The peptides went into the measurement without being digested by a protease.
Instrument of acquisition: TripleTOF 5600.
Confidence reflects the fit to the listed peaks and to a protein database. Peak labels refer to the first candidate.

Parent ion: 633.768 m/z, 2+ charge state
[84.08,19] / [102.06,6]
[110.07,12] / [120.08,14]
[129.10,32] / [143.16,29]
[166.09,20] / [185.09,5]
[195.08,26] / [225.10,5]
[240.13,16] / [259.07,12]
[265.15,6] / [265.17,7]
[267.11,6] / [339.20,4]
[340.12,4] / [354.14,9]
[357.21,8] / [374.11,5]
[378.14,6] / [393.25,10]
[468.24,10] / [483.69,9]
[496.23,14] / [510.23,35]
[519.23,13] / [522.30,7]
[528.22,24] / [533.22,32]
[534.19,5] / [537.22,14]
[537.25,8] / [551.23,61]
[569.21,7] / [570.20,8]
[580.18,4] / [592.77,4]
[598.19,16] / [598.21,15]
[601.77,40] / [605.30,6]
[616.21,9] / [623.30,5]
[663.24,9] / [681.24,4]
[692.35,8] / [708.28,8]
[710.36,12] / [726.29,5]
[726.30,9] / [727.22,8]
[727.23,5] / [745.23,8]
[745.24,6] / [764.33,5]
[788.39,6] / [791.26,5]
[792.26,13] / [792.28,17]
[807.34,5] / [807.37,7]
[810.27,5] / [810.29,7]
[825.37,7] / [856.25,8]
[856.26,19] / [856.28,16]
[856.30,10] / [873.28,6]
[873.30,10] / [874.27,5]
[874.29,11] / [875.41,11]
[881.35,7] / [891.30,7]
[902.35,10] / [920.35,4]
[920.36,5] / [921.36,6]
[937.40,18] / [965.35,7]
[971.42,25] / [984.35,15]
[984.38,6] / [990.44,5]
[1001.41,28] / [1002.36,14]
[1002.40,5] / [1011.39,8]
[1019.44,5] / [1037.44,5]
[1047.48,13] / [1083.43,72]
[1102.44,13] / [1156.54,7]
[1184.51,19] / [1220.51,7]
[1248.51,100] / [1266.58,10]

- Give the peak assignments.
  y1+	166.09
y3+	393.25
y4+	522.30
y6+	788.39
y7+	875.41
y8+	990.44
b5+	616.21
b6+	745.24
b7+	874.29
b8+	1002.40
b9++	551.23
b2-H2O+	259.07
b3-H2O+	374.11
b5-H2O+	598.19
b6-H2O+	727.23
b7-CH4SO+	810.29
b7-H2O+	856.28
b8-H2O+	984.38
b9-H2O+	1083.43
internal DSH	340.12
internal SHE	354.14
imm(E)	102.06
imm(H)	110.07
imm(F)	120.08

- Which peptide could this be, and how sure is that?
  1. EM(+15.99)DSHEEKVF - 0.99

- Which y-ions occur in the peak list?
  y1, y3, y4, y6, y7 and y8.

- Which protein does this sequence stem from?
  Coatomer subunit delta (ARCN1, P48444), residues 135 to 144.

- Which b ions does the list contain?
  b5, b6, b7, b8 and b9.